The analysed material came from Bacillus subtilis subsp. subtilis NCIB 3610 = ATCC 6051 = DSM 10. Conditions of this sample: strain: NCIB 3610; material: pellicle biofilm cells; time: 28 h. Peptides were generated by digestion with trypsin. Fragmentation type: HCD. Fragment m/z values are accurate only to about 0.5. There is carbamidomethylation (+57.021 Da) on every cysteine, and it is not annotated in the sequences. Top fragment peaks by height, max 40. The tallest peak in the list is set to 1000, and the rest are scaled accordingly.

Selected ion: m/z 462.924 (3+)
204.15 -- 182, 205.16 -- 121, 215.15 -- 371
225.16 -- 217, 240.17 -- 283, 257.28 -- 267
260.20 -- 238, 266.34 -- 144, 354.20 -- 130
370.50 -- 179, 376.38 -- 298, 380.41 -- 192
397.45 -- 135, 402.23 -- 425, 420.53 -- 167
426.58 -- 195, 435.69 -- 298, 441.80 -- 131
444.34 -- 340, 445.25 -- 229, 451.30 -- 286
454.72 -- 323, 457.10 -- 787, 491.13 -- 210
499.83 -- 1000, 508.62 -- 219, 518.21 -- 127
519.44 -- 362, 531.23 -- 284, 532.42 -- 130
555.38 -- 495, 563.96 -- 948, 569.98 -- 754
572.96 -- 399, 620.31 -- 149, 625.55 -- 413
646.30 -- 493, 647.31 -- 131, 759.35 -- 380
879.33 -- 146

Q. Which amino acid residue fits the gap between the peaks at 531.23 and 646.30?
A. Observed difference: 115.07. Matching residue: aspartate (D). Residue mass: 115.03.

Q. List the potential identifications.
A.
- ELEQKLDEVRK	0.99

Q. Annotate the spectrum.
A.
  215.15 a2
  266.34 y4 2+
  354.20 b3-H2O
  380.41 y6 2+
  402.23 y3
  444.34 y7 2+
  457.10 p-H2O 3+
  508.62 y8 2+
  531.23 y4
  532.42 y4 M+1
  572.96 y9 2+
  646.30 y5
  647.31 y5 M+1
  759.35 y6